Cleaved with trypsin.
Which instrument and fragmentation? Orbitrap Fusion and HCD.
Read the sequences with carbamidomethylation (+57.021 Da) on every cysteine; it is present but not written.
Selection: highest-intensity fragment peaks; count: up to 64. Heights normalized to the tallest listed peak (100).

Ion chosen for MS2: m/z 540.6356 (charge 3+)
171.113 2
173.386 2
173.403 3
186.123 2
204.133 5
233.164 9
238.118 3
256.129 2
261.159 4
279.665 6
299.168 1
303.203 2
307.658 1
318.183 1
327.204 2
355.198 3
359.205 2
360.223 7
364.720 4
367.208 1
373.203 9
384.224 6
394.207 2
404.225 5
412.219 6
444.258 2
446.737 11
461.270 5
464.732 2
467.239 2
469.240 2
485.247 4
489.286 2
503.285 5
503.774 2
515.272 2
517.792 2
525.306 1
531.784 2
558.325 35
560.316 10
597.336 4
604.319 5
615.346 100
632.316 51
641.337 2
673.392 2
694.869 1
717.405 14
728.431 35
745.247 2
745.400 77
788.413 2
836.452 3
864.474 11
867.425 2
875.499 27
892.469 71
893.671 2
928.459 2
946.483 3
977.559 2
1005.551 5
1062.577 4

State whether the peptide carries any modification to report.
No, nothing to report.

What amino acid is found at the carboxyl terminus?
Lysine, symbol K.

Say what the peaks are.
y2 +GK 204.133, y3 +V 303.203, y4 +G 360.223, y5 +T 461.270, y6 +P 558.325, y6^2 279.665, y7 +G 615.346, y8 +L 728.431, y8^2 364.720, y9 +F 875.499, b5 485.247, b6 +F 632.316, b7 +I 745.400, b7^2 373.203, b8 +F 892.469, b8^2 446.737, b9 +L 1005.551, b10 +G 1062.577, y2-H2O 186.123, y7-H2O 597.336, y7-H2O^2 299.168, b5-H2O 467.239, b6-H2O^2 307.658, a6 604.319, a7 717.405, a8 864.474, a9 977.559, int LG 171.113, int FI-CO 233.164, int GPT-H2O 238.118, int GPT 256.129, int FI 261.159, int FLG 318.183, int PTGV 355.198, int PTGVG 412.219

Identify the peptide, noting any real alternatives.
RPSGSFIFLGPTGVGK (confidence 0.99)

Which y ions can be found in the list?
y2, y3, y4, y5, y6, y7, y8 and y9.